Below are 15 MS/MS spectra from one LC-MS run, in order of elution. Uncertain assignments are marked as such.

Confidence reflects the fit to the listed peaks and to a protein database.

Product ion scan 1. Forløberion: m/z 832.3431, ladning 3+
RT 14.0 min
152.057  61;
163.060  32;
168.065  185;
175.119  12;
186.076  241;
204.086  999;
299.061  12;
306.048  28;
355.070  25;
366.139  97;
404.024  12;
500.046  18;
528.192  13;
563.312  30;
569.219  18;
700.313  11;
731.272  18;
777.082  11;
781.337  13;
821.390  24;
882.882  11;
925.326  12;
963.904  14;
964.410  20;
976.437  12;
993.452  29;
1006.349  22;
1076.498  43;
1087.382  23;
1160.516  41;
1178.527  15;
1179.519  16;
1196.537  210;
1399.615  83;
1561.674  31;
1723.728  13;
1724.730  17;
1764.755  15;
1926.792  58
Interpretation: N(HexNAc5Hex3)NSDISSTR
Reliability: 90%
Matched peaks: y1 (175.119), y5 (563.312), ox HexNAc-2H2O (168.065), ox HexNAc-H2O (186.076), ox HexNAc (204.086), ox HexHexNAc (366.139), ox Hex2HexNAc (528.192), Y2^2 (700.313), Y3^2 (781.337), Y0 (993.452), Y1 (1196.537), Y2 (1399.615), Y3 (1561.674), Y4 (1723.728), Y4 isotope (1724.730)

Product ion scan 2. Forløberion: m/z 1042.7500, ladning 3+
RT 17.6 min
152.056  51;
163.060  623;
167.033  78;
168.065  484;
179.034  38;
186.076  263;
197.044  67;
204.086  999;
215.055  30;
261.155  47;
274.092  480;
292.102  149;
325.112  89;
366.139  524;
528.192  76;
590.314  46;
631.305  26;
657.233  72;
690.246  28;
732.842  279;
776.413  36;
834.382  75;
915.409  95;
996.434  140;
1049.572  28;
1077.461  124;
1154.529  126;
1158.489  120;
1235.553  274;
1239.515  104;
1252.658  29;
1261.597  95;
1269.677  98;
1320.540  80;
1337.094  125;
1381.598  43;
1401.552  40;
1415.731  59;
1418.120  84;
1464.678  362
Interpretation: NQNESVSEIGGK carrying about 1865 Da of N-glycan of unsettled composition
Reliability: 90%
Matched peaks: y3 (261.155), y6 (590.314), y8 (776.413), ox HexNAc-2H2O (168.065), ox HexNAc-H2O (186.076), ox HexNAc (204.086), ox HexHexNAc (366.139), ox Hex2HexNAc (528.192), Y0^2 (631.305), Y1^2 (732.842), Y2^2 (834.382), Y3^2 (915.409), Y4^2 (996.434), Y5^2 (1077.461), Y0 (1261.597), Y1 (1464.678)

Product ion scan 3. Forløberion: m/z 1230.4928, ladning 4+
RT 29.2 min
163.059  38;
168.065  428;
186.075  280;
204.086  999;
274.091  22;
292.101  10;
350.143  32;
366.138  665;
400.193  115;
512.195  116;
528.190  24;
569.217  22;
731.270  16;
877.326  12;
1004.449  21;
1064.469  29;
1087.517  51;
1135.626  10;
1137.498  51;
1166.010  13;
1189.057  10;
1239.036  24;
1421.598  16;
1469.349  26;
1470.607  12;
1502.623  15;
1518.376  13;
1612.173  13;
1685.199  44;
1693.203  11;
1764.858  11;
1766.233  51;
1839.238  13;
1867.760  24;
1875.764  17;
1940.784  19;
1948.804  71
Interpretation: not identified

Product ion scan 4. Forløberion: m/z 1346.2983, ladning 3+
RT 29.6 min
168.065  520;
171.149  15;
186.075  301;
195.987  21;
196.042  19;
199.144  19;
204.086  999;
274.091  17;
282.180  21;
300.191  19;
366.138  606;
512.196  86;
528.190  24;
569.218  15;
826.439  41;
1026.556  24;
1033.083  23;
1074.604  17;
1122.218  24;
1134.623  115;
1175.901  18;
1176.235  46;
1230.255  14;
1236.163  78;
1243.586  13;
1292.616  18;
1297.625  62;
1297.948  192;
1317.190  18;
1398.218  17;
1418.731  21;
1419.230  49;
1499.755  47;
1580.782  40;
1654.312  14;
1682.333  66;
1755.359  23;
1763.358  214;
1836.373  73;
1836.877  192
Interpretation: VVTVAALGTN(HexNAc5Hex5Fuc1)ISIHKDEIGK
Reliability: 90%
Matched peaks: y7 (826.439), y9 (1026.556), b2 (199.144), b3 (300.191), b3-H2O (282.180), a2 (171.149), ox HexNAc-2H2O (168.065), ox HexNAc-H2O (186.075), ox HexNAc (204.086), ox HexHexNAc (366.138), ox HexHexNAcFuc (512.196), ox Hex2HexNAc (528.190), Y0^2 (1033.083), Y1^2 (1134.623), Y2^2 (1236.163), Y3^2 (1317.190), Y4^2 (1398.218)

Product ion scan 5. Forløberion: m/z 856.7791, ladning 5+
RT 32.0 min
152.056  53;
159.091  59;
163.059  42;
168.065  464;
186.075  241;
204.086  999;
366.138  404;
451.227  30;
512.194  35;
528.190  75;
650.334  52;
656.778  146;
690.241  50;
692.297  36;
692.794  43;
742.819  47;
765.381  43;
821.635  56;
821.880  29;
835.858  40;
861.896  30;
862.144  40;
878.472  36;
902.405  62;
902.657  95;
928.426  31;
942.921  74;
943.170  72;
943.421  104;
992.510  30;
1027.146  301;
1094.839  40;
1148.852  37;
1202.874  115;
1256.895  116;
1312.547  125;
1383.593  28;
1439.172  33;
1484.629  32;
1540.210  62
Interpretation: AEIHGGSLIN(HexNAc3Hex4Fuc1)LTWTAPGDDYDHGTAHK
Reliability: 90%
Matched peaks: y6 (650.334), y8 (928.426), y12 (1312.547), y12^2 (656.778), y13 (1383.593), y13^2 (692.297), y14 (1484.629), y14^2 (742.819), y15^2 (835.858), y17^2 (942.921), b4 (451.227), b8 (765.381), b9 (878.472), b10 (992.510), ox HexNAc-2H2O (168.065), ox HexNAc-H2O (186.075), ox HexNAc (204.086), ox HexHexNAc (366.138), ox HexHexNAcFuc (512.194), ox Hex2HexNAc (528.190), Y3^4 (861.896), Y4^4 (902.405), Y1^3 (1027.146), Y2^3 (1094.839), Y3^3 (1148.852), Y4^3 (1202.874), Y5^3 (1256.895), Y1^2 (1540.210), imm W (159.091), y13^2 isotope (692.794), Y3^4 isotope (862.144), Y4^4 isotope (902.657), y17^2 isotope (943.421)

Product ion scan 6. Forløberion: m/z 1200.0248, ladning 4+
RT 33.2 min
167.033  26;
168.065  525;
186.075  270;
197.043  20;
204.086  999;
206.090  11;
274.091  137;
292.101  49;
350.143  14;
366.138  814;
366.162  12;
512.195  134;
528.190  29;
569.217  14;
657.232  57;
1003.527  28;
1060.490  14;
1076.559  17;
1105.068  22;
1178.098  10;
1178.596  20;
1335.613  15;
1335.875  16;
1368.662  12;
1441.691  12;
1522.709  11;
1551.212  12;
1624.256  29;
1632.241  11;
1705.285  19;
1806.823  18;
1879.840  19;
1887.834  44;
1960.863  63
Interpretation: unidentified

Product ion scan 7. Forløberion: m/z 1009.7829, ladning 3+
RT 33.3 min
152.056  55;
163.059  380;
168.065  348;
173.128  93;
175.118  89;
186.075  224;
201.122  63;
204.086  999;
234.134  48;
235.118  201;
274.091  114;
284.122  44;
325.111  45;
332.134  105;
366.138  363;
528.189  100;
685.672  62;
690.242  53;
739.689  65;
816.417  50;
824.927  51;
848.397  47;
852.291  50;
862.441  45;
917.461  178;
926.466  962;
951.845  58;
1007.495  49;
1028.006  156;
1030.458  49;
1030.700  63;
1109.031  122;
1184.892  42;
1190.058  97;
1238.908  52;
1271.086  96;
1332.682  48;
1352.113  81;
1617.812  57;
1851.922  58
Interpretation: HPDAVAWANLTNAIR with an N-glycan of about 1378 Da, composition not settled
Reliability: 90%
Matched peaks: y1 (175.118), b2 (235.118), b8 (848.397), b3-H2O (332.134), ox HexNAc-2H2O (168.065), ox HexNAc-H2O (186.075), ox HexNAc (204.086), ox HexHexNAc (366.138), ox Hex2HexNAc (528.189), Y2^3 (685.672), Y3^3 (739.689), Y0^2 (824.927), Y1^2 (926.466), Y2^2 (1028.006), Y3^2 (1109.031), Y4^2 (1190.058), Y5^2 (1271.086), Y1 (1851.922), internal-PDA (284.122)

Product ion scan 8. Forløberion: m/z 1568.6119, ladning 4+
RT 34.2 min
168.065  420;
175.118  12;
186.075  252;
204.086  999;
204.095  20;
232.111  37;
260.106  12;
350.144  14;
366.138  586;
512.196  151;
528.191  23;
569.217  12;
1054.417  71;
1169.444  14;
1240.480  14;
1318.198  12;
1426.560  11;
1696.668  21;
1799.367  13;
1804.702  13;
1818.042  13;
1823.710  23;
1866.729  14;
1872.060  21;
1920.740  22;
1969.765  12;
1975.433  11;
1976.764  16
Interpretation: no reliable match

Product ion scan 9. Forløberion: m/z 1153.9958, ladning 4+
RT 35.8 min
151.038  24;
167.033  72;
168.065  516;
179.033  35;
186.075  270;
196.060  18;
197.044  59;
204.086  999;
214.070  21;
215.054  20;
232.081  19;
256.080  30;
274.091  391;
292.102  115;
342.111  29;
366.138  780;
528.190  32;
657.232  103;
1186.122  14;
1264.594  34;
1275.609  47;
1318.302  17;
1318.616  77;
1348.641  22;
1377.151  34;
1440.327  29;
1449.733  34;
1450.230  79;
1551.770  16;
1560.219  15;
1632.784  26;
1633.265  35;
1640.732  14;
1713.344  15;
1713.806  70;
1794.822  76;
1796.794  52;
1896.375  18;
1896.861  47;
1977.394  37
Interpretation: unknown

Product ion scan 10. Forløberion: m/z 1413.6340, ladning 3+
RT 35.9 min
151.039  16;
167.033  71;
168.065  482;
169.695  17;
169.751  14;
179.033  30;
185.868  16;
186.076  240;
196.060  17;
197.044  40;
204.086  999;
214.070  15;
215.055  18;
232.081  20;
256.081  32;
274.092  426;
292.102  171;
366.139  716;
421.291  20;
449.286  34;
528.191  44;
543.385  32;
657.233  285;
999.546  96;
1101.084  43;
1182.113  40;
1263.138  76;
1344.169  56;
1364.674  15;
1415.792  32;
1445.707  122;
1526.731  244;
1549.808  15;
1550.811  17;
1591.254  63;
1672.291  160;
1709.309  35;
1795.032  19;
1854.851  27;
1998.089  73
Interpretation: no confident match

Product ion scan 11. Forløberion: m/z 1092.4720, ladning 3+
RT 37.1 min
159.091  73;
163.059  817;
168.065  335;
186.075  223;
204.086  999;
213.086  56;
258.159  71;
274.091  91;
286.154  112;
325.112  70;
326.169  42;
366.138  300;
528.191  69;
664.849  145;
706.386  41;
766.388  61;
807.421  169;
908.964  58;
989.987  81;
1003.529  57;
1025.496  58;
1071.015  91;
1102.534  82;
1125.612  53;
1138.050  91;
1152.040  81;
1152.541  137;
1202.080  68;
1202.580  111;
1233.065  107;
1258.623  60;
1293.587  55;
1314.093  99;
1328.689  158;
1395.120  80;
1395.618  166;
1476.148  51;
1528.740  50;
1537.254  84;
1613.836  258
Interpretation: unidentified

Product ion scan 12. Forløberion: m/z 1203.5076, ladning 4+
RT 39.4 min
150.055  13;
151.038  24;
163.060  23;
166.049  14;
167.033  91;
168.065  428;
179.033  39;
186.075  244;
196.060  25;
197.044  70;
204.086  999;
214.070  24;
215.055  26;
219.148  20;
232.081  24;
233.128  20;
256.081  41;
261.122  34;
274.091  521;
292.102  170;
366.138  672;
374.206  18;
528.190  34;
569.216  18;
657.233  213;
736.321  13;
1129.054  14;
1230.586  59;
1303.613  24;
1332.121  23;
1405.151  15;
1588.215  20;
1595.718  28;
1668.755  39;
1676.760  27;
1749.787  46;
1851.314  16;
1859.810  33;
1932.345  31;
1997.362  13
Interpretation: unidentified

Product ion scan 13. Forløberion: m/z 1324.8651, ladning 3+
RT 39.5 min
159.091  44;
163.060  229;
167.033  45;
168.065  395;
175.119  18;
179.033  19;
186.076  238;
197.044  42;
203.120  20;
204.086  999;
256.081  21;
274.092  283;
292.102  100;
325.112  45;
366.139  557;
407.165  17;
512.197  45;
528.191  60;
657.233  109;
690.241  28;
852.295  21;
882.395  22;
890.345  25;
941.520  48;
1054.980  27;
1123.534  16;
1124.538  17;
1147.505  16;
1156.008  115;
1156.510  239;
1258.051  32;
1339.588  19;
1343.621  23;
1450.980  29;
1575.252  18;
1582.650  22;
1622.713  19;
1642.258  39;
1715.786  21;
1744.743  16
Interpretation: not identified

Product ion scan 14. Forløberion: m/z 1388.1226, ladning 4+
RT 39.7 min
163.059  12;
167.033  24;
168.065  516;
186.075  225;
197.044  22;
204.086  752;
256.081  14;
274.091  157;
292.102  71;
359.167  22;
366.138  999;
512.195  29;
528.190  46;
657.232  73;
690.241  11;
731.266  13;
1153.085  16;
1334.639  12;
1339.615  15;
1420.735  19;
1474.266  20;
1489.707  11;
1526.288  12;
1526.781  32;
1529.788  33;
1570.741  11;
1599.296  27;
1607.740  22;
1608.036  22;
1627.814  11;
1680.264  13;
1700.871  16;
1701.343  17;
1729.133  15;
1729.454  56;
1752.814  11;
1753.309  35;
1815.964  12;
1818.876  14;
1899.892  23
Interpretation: no peptide assigned

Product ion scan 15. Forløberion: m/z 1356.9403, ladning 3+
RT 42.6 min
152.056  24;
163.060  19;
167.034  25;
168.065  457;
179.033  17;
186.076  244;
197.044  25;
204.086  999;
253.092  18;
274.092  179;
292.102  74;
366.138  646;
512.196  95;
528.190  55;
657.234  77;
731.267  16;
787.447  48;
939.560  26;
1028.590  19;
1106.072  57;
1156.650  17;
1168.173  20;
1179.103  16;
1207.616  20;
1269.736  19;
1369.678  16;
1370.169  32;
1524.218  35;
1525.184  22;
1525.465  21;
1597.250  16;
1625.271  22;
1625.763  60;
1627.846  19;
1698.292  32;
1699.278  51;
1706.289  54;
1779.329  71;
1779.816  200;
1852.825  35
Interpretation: DHN(HexNAc4Hex5Fuc1NeuAc1)ATSILQQLPLLSAMR via the M+1 peak
Reliability: 90%
Matched peaks: y7 (787.447), y9 (1028.590), y10 (1156.650), y11 (1269.736), b2 (253.092), ox HexNAc-2H2O (168.065), ox HexNAc-H2O (186.076), ox HexNAc (204.086), ox NeuAc-H2O (274.092), ox NeuAc (292.102), ox HexHexNAc (366.138), ox HexHexNAcFuc (512.196), ox Hex2HexNAc (528.190), ox HexHexNAcNeuAc (657.234), Y1^2 (1106.072), Y1+Fuc^2 (1179.103), Y2^2 (1207.616)

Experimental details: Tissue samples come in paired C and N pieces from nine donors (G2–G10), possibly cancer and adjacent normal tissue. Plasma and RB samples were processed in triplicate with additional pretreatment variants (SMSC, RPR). Enzyme used for proteolysis: trypsin. Peptides were fragmented with HCD.